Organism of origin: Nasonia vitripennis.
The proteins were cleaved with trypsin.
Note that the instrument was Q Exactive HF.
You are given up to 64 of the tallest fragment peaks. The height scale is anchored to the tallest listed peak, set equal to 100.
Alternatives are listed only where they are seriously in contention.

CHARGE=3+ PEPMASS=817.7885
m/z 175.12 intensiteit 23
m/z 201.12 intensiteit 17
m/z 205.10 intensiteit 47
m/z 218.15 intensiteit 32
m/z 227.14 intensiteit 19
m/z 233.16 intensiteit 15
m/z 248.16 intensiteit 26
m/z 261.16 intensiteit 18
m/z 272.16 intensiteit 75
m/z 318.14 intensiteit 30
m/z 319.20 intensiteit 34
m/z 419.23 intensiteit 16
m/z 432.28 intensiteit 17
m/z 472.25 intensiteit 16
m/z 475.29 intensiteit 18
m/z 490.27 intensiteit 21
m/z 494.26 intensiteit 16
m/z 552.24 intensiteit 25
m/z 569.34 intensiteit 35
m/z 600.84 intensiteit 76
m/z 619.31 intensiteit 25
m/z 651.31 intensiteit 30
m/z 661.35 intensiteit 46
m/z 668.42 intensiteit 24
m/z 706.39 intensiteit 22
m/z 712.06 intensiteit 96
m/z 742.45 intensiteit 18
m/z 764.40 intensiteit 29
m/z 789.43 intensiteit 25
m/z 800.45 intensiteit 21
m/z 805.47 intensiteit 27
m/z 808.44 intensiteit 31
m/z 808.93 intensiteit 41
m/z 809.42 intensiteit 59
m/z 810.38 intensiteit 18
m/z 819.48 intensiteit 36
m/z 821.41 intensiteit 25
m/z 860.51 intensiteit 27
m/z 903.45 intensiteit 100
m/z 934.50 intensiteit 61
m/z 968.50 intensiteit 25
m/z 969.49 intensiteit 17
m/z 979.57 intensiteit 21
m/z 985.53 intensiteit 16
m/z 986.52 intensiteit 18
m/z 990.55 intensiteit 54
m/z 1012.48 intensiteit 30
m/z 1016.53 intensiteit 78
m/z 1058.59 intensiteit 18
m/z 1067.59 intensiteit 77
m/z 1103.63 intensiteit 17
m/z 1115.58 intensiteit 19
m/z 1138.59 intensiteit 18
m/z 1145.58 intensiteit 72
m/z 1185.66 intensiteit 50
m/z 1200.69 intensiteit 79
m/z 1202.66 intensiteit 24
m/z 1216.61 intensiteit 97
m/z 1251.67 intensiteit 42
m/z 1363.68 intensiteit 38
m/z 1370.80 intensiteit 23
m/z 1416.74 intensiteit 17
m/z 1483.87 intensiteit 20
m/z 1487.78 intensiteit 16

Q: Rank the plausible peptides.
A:
* FGLPTSEHVLGLPIGQHVHLTAK: 99%

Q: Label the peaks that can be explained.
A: y2-NH3 at 201.12, b2 at 205.10, y2 at 218.15, y3 at 319.20, y4 at 432.28, int. PTSEH at 552.24, y5 at 569.34, y11^2+ at 600.84, int. PTSEHV at 651.31, y6 at 668.42, y20^3+ at 712.06, y14^2+ at 742.45, y7 at 805.47, y16^2+ at 860.51, b9 at 968.50, y9 at 990.55, b20-NH3^2+ at 1058.59, y20^2+ at 1067.59, y10 at 1103.63, b11 at 1138.59, y11 at 1200.69, b12 at 1251.67, y13 at 1370.80, y14 at 1483.87
Likely also present: SALFAEINQGENITK, charge 2, m/z 817.92; its peaks: y2 at 248.16, b3 at 272.16, b4 at 419.23, y4 at 475.29, b5 at 490.27, b6 at 619.31, y6 at 661.35, y8 at 903.45, y9 at 1016.53, y10 at 1145.58, y11 at 1216.61, y12 at 1363.68